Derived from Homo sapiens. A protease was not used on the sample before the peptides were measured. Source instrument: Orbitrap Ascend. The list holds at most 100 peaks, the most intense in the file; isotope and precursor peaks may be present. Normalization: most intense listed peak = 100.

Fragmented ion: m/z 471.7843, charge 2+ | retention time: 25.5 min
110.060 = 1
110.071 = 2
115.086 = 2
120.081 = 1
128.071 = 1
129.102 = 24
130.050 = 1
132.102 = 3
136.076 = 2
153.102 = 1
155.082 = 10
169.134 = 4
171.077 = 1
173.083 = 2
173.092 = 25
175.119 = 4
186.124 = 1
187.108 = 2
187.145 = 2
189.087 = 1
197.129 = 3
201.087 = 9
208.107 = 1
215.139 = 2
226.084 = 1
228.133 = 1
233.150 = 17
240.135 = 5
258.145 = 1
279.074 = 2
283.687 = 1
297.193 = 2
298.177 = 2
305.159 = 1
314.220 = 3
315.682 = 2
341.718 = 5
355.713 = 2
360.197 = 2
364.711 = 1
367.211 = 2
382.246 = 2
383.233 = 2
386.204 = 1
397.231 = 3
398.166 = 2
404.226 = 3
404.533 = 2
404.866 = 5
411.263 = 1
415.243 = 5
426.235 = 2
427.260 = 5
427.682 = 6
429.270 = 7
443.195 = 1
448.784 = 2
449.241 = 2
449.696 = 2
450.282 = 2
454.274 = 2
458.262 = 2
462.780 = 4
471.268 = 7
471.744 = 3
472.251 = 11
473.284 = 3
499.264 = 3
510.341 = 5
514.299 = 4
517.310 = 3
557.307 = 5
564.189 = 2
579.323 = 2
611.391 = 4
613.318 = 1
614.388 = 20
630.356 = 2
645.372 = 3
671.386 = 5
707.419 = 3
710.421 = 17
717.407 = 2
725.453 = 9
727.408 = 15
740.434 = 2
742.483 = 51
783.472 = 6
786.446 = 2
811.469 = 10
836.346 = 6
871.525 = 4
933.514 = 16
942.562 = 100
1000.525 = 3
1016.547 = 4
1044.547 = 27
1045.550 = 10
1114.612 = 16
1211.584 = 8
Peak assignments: 132.102 -> y1, 233.150 -> y2, 429.270 -> y4, 614.388 -> y6, 742.483 -> y7, 871.525 -> y8, 201.087 -> b2, 386.204 -> b4, 514.299 -> b5, 710.421 -> b7, 355.713 -> b7++, 811.469 -> b8, 215.139 -> y2-H2O, 411.263 -> y4-H2O, 725.453 -> y7-NH3, 427.260 -> y8-H2O++, 397.231 -> b8-H2O++, 173.092 -> a2, 783.472 -> a8, 462.780 -> prec-H2O++, 942.562 -> prec, 298.177 -> internal-PVT, 314.220 -> internal-KGK, 382.246 -> internal-GKPV
Suggested sequence: AEKGKPVTL
ID confidence: high
Mods: none | Calculated mass: 941.5546 Da | Precursor error: -0.6 ppm | Backbone bonds with an ion: 7 of 8 | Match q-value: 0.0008 | Precursor neutral mass: 941.554 Da | Residues whose order the peaks leave open: P6-V7